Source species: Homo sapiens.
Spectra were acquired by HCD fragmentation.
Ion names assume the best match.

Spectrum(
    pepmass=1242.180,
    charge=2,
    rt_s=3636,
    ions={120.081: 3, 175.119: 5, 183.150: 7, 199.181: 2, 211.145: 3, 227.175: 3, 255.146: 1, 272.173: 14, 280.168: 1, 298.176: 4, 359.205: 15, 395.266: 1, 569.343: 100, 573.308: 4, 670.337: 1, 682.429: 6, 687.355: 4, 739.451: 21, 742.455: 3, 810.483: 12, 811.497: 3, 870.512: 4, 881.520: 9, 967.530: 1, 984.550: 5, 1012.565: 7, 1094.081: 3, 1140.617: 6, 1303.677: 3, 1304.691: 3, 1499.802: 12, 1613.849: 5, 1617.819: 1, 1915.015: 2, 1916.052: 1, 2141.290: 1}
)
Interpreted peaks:
* 175.119 = y1
* 272.173 = y2
* 359.205 = y3
* 569.343 = y5
* 682.429 = y6
* 739.451 = y7
* 810.483 = y8
* 881.520 = y9
* 1012.565 = y10
* 1140.617 = y11
* 1303.677 = y12
* 1499.802 = y14
* 1613.849 = y15
* 227.175 = b2
* 395.266 = b4
* 742.455 = b7
* 870.512 = b8
* 984.550 = b9
* 1915.015 = b18
* 255.146 = y2-NH3
* 967.530 = b9-NH3
* 199.181 = a2
* 183.150 = int PL-CO
* 211.145 = int PL
* 280.168 = int PLS-H2O
* 298.176 = int PLS
* 573.308 = int PLSFQ
* 120.081 = immonium F
* 1304.691 = y12 isotope
Shortlist: {"LLAPLSFQNPVYQMAAGLPLSPR": 0.99}
Modified residues: none | Calculated monoisotopic mass: 2482.3406 Da | Share of listed intensity explained: 95% | Protein match: Disabled homolog 2-interacting protein (DAB2IP, Q5VWQ8) | Location: 822-844 | Precursor neutral mass: 2482.345 Da | Residues the ladder does not order: A3-P4, L5-F7, P10-V11, P19-L20